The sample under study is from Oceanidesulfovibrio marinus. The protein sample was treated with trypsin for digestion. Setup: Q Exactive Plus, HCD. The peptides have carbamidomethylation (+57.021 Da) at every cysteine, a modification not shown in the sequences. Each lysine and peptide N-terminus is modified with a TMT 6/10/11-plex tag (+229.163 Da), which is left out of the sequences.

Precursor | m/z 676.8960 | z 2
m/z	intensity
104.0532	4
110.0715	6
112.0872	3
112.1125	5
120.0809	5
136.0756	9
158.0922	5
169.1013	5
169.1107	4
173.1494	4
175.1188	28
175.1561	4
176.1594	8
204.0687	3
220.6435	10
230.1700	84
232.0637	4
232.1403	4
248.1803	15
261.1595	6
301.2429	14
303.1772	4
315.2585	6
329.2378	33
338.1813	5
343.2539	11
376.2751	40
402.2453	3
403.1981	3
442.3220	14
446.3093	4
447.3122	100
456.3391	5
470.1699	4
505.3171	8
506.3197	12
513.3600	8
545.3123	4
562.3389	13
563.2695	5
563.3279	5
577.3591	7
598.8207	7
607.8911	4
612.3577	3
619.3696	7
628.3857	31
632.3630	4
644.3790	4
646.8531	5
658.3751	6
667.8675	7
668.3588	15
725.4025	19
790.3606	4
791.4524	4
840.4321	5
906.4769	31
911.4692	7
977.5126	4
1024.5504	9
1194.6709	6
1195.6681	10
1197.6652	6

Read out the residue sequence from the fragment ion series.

At charge 2+, a precursor m/z of 676.8960 gives a neutral mass of 1351.777 Da.

From a start of water plus a proton (19.018), the y ions read from the C-terminal end:
y1 376.2751: +357.2573 = K(+229.16)
y2 447.3122: +71.0371 = A
y3 562.3389: +115.0267 = tentatively D
y4 725.4025: +163.0636 = Y
y5 840.4321: +115.0296 = D
y6 911.4692: +71.0371 = A
y7 1024.5504: +113.0812 = L/I
MH+ exceeds the last y ion by 328.23, corresponding to V with the terminal +229.16

b-ion ladder, read starting at the N-terminus, from a single proton (1.007):
b1 329.2378: +328.2305 = V with the terminal +229.16
b2 442.3220: +113.0842 = L/I
b3 513.3600: +71.0380 = A
b4 628.3857: +115.0257 = D
b5 791.4524: +163.0667 = Y
b6 906.4769: +115.0245 = tentatively D
b7 977.5126: +71.0357 = A
From the last b ion to the whole peptide (MH+, less water): 357.26 = K(+229.16)

These singly charged ions give only part of the sequence: VLADY<gap 115.0245>AK. Any L could be I.

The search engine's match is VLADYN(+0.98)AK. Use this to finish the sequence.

115.0245 Da is N(+0.98), whose residues add up to 115.027.
The whole peptide comes to 1351.775 Da, against 1351.777 measured.

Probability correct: 99%
Assigned peaks:
m/z 136.0756: immonium Y
m/z 230.1700: intact tag
m/z 301.2429: a1
m/z 329.2378: b1
m/z 376.2751: y1
m/z 442.3220: b2
m/z 447.3122: y2
m/z 513.3600: b3
m/z 545.3123: y3-NH3
m/z 562.3389: y3
m/z 628.3857: b4
m/z 725.4025: y4
m/z 791.4524: b5
m/z 840.4321: y5
m/z 906.4769: b6
m/z 911.4692: y6
m/z 977.5126: b7
m/z 1024.5504: y7